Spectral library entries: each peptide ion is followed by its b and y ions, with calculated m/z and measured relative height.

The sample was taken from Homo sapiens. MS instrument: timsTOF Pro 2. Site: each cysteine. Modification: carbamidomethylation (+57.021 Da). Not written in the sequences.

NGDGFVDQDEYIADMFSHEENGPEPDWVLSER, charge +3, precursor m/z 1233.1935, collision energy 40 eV
<pre>
m/z 391.194, Int. 1.000 "y3"
m/z 504.278, Int. 0.515 "y4"
m/z 590.257, Int. 0.495 "b6"
m/z 705.284, Int. 0.670 "b7"
m/z 1001.505, Int. 0.592 "y8"
m/z 1227.600, Int. 0.748 "y10"
m/z 1240.475, Int. 0.485 "b11"
m/z 1455.078, Int. 0.689 "b26++"
m/z 1604.196, Int. 0.369 "y27++"
</pre>

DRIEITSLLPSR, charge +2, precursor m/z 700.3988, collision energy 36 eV
<pre>
m/z 262.151, Int. 0.276 "y2"
m/z 359.204, Int. 1.000 "y3"
m/z 472.288, Int. 0.495 "y4"
m/z 514.262, Int. 0.733 "b4"
m/z 672.404, Int. 0.562 "y6"
m/z 773.452, Int. 0.448 "y7"
m/z 815.426, Int. 0.514 "b7"
m/z 928.510, Int. 0.419 "b8"
m/z 1015.578, Int. 0.962 "y9"
</pre>

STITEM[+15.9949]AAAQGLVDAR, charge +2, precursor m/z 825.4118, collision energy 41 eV
<pre>
m/z 573.336, Int. 1.000 "y5"
m/z 750.334, Int. 0.670 "b7"
m/z 900.490, Int. 0.415 "y9"
m/z 971.527, Int. 0.649 "y10"
m/z 1118.562, Int. 0.958 "y11"
</pre>

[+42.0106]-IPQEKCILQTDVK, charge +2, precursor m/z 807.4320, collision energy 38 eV
<pre>
m/z 246.181, Int. 0.379 "y2"
m/z 381.213, Int. 0.298 "b3"
m/z 462.256, Int. 0.456 "y4"
m/z 510.256, Int. 0.085 "b4"
m/z 590.314, Int. 1.000 "y5"
m/z 703.398, Int. 0.395 "y6"
m/z 798.381, Int. 0.210 "b6"
m/z 911.466, Int. 0.121 "b7"
m/z 976.513, Int. 0.202 "y8"
m/z 1024.550, Int. 0.085 "b8"
m/z 1152.608, Int. 0.190 "b9"
m/z 1233.651, Int. 0.460 "y10"
m/z 1368.683, Int. 0.117 "b11"
m/z 1467.751, Int. 0.149 "b12"
</pre>

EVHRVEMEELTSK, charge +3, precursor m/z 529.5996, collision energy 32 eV
<pre>
m/z 229.118, Int. 0.624 "b2"
m/z 234.145, Int. 0.455 "y2"
m/z 366.177, Int. 0.403 "b3"
m/z 375.698, Int. 0.916 "b6++"
m/z 441.219, Int. 0.922 "b7++"
m/z 448.277, Int. 0.390 "y4"
m/z 483.726, Int. 0.403 "y8++"
m/z 505.740, Int. 1.000 "b8++"
m/z 577.319, Int. 0.065 "y5"
m/z 621.347, Int. 0.351 "b5"
m/z 679.840, Int. 0.773 "y11++"
m/z 706.362, Int. 0.130 "y6"
m/z 750.389, Int. 0.468 "b6"
m/z 837.402, Int. 0.299 "y7"
m/z 881.430, Int. 0.058 "b7"
m/z 966.445, Int. 0.370 "y8"
m/z 1010.472, Int. 0.422 "b8"
m/z 1139.515, Int. 0.247 "b9"
</pre>

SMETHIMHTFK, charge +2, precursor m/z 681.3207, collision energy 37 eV
<pre>
m/z 294.181, Int. 0.292 "y2"
m/z 348.122, Int. 0.510 "b3"
m/z 395.229, Int. 0.531 "y3"
m/z 449.170, Int. 0.583 "b4"
m/z 532.288, Int. 0.396 "y4"
m/z 586.229, Int. 0.490 "b5"
m/z 663.328, Int. 0.531 "y5"
m/z 699.313, Int. 0.333 "b6"
m/z 776.412, Int. 1.000 "y6"
m/z 830.354, Int. 0.625 "b7"
m/z 913.471, Int. 0.448 "y7"
m/z 967.412, Int. 0.365 "b8"
m/z 1014.519, Int. 0.458 "y8"
m/z 1068.460, Int. 0.396 "b9"
m/z 1143.562, Int. 0.323 "y9"
m/z 1215.529, Int. 0.219 "b10"
m/z 1274.602, Int. 0.104 "y10"
</pre>

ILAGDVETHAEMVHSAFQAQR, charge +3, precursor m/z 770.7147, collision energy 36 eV
<pre>
m/z 227.175, Int. 0.190 "b2"
m/z 298.213, Int. 0.257 "b3"
m/z 355.234, Int. 0.457 "b4"
m/z 374.215, Int. 0.647 "y3"
m/z 470.261, Int. 1.000 "b5"
m/z 472.738, Int. 0.914 "y8++"
m/z 568.783, Int. 0.819 "b11++"
m/z 569.329, Int. 0.543 "b6"
m/z 649.342, Int. 0.457 "y5"
m/z 652.314, Int. 0.733 "y11++"
m/z 720.379, Int. 0.600 "y6"
m/z 756.362, Int. 0.495 "y13++"
m/z 799.420, Int. 0.438 "b8"
m/z 806.886, Int. 0.505 "y14++"
m/z 807.411, Int. 0.628 "y7"
m/z 871.407, Int. 0.647 "y15++"
m/z 920.942, Int. 0.600 "y16++"
m/z 944.470, Int. 0.581 "y8"
m/z 978.455, Int. 0.705 "y17++"
m/z 1006.966, Int. 0.619 "y18++"
m/z 1042.484, Int. 0.791 "y19++"
m/z 1043.538, Int. 0.171 "y9"
m/z 1099.026, Int. 0.647 "y20++"
m/z 1136.558, Int. 0.200 "b11"
m/z 1174.579, Int. 0.590 "y10"
m/z 1267.599, Int. 0.219 "b12"
m/z 1374.658, Int. 0.238 "y12"
m/z 1503.726, Int. 0.371 "b14"
m/z 1511.717, Int. 0.409 "y13"
</pre>

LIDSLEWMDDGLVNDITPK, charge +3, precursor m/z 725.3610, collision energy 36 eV
<pre>
m/z 345.213, Int. 0.986 "y3"
m/z 458.297, Int. 0.671 "y4"
m/z 573.324, Int. 0.863 "y5"
m/z 687.367, Int. 1.000 "y6"
m/z 786.436, Int. 0.384 "y7"
m/z 857.440, Int. 0.712 "b7"
m/z 1275.556, Int. 0.288 "b11"
</pre>

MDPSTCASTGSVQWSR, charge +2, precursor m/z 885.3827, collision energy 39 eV
<pre>
m/z 247.075, Int. 0.365 "b2"
m/z 262.151, Int. 0.711 "y2"
m/z 431.159, Int. 0.481 "b4"
m/z 448.230, Int. 0.356 "y3"
m/z 532.207, Int. 0.721 "b5"
m/z 576.289, Int. 1.000 "y4"
m/z 675.357, Int. 0.317 "y5"
m/z 692.238, Int. 0.289 "b6"
m/z 762.389, Int. 0.231 "y6"
m/z 763.275, Int. 0.586 "b7"
m/z 819.411, Int. 0.606 "y7"
m/z 850.307, Int. 0.817 "b8"
m/z 920.458, Int. 0.510 "y8"
m/z 951.355, Int. 0.510 "b9"
m/z 1007.490, Int. 0.490 "y9"
m/z 1078.528, Int. 0.577 "y10"
m/z 1095.408, Int. 0.423 "b11"
m/z 1194.477, Int. 0.471 "b12"
m/z 1238.558, Int. 0.173 "y11"
m/z 1322.535, Int. 0.346 "b13"
m/z 1339.606, Int. 0.231 "y12"
m/z 1508.615, Int. 0.106 "b14"
</pre>

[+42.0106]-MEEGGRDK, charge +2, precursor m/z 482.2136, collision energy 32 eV
<pre>
m/z 262.140, Int. 0.569 "y2"
m/z 475.262, Int. 0.486 "y4"
m/z 532.284, Int. 1.000 "y5"
m/z 661.326, Int. 0.729 "y6"
m/z 790.369, Int. 0.396 "y7"
</pre>

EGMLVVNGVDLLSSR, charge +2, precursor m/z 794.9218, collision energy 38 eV
<pre>
m/z 318.112, Int. 0.427 "b3"
m/z 431.196, Int. 0.455 "b4"
m/z 462.267, Int. 0.773 "y4"
m/z 530.264, Int. 0.364 "b5"
m/z 575.351, Int. 0.391 "y5"
m/z 629.333, Int. 0.664 "b6"
m/z 690.378, Int. 0.563 "y6"
m/z 789.446, Int. 0.418 "y7"
m/z 846.468, Int. 0.573 "y8"
m/z 960.511, Int. 1.000 "y9"
m/z 1059.579, Int. 0.173 "y10"
m/z 1158.648, Int. 0.636 "y11"
m/z 1402.772, Int. 0.373 "y13"
</pre>